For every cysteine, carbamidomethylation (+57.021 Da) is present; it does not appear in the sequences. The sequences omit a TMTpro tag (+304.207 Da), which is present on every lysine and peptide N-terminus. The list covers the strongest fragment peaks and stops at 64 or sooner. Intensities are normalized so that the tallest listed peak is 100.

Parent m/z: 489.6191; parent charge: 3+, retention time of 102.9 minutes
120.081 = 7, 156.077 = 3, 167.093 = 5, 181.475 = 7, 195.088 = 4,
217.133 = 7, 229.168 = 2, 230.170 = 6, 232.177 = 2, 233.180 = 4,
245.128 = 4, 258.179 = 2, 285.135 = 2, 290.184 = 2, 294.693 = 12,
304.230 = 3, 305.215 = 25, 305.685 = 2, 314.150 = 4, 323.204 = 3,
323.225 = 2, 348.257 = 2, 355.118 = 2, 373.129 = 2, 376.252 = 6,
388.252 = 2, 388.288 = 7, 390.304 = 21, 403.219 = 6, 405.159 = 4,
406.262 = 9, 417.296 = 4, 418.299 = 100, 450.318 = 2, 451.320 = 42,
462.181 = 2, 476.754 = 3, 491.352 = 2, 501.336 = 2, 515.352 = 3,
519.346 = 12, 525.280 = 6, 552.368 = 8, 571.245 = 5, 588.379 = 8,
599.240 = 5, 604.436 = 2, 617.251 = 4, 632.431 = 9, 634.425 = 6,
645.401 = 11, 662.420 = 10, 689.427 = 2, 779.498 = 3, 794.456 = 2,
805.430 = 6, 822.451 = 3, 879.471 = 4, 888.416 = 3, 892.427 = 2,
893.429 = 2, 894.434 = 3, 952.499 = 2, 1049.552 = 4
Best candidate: LPFCGHK
Certainty: near certain
Modified residues: only the fixed ones
Formula: C55[13C]14H109N13[15N]4O15S
Precursor mass error: -0.4 ppm
Backbone bonds with an ion: 6 of 6
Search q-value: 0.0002
Observed mass: 1465.835 Da
Residues the ladder does not order: none
Fragment assignments: immonium F at 120.08 | int. GH-28 at 167.09 | int. GH at 195.09 | int. PF-28 at 217.13 | int. PF at 245.13 | y2^2 at 294.69 | tag ion at 305.22 | y3^2 at 323.20 | int. CGH at 355.12 | a1 at 390.30 | y4^2 at 403.22 | int. PFC at 405.16 | b1 at 418.30 | y1 at 451.32 | int. PFCG at 462.18 | y5^2 at 476.75 | b2 at 515.35 | y6^2 at 525.28 | y2 at 588.38 | int. PFCGH at 599.24 | a3 at 634.43 | y3 at 645.40 | b3 at 662.42 | a4 at 794.46 | y4 at 805.43 | b4 at 822.45 | b5 at 879.47 | y5 at 952.50 | y6 at 1049.55

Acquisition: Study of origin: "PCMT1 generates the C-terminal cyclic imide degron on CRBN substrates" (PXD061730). The study covers Homo sapiens and Mus musculus. Recorded for this sample: run type: fraction series; material: hippocampus; tmt channels: wild type and Crbn knockout mice (4 each); fraction: 10. Proteins were digested with trypsin. Run on Orbitrap Eclipse, fragmented with HCD.